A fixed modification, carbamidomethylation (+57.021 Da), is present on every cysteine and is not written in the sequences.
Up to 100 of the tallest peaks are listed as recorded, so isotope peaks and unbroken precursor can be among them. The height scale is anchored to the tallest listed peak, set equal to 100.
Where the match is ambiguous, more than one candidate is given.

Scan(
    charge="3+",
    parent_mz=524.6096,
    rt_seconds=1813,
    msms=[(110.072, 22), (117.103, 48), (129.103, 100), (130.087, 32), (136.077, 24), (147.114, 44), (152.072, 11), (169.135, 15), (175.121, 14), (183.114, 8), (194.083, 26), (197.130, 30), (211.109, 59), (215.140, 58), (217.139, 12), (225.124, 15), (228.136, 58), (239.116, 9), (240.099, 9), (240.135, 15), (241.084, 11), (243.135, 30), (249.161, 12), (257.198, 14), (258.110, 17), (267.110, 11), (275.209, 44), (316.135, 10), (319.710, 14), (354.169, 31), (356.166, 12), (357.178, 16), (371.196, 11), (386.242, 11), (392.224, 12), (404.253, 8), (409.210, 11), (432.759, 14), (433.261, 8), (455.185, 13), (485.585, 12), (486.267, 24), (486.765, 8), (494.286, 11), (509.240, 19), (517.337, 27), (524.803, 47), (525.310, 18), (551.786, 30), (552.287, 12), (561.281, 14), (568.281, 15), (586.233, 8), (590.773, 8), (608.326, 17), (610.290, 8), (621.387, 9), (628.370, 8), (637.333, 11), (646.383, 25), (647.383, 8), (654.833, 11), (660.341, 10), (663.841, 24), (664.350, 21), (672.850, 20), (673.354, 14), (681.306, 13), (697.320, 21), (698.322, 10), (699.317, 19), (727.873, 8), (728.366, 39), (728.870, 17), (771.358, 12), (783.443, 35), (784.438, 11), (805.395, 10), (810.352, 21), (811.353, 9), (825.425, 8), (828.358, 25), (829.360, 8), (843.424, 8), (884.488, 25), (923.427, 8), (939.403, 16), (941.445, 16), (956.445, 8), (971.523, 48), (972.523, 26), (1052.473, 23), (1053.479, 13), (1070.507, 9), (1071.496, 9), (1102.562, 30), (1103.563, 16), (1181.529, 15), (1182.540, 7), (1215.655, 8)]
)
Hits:
- VQELMSTHELEKK, near certain
Chemical formula: C67H114N18O23S
Error: +2.8 ppm
Bonds covered: 11 of 12
Organism: Homo sapiens
Precursor neutral mass: 1570.807 Da
Explained peaks: 147.11 y1 | 275.21 y2 | 404.25 y3 | 517.34 y4 | 646.38 y5 | 783.44 y6 | 392.22 y6++ | 884.49 y7 | 971.52 y8 | 486.27 y8++ | 1102.56 y9 | 551.79 y9++ | 1215.66 y10 | 608.33 y10++ | 672.85 y11++ | 228.14 b2 | 357.18 b3 | 129.10 y1-H2O | 130.09 y1-NH3 | 257.20 y2-H2O | 386.24 y3-H2O | 628.37 y5-H2O | 663.84 y11-H2O++ | 727.87 y12-H2O++ | 728.37 y12-NH3++ | 211.11 b2-NH3 | 371.20 internal QEL | 509.24 internal HELE | 110.07 immonium H | 486.77 y8++ isotope | 552.29 y9++ isotope | 647.38 y5 isotope | 673.35 y11++ isotope | 728.87 y12-NH3++ isotope | 972.52 y8 isotope | 1103.56 y9 isotope

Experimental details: Sampled organism(s): Homo sapiens. Digestion: trypsin. Fragmentation method: HCD.